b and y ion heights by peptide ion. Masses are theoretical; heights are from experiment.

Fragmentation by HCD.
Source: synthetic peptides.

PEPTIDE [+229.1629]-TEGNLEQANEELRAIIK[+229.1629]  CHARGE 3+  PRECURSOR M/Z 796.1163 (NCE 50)
331.22 30 b1
376.28 68 y1
415.29 1 y5++
460.26 33 b2
471.84 5 y6++
489.36 37 y2
517.28 28 b3
602.44 12 y3
631.32 100 b4
673.48 15 y4
744.41 38 b5
873.45 37 b6
942.67 2 y6
1001.51 12 b7
1028.57 3 y16++
1072.55 4 b8
1186.59 3 b9

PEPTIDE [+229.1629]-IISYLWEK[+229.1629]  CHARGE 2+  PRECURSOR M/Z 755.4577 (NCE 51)
343.25 100 b1
376.28 26 y1
456.34 47 b2
505.32 13 y2
543.37 54 b3
691.40 7 y3
706.43 11 b4
804.48 2 y4
819.52 2 b5

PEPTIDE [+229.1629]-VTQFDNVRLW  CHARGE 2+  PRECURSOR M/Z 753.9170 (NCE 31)
205.10 9 y1
318.18 11 y2
329.24 50 b1
430.29 17 b2
474.28 6 y3
558.34 25 b3
573.35 8 y4
595.33 67 b8++
651.87 20 b9++
687.39 100 y5
705.41 13 b4
802.42 10 y6
820.44 92 b5
934.48 31 b6
949.49 14 y7
1033.55 15 b7
1077.55 12 y8
1178.60 60 y9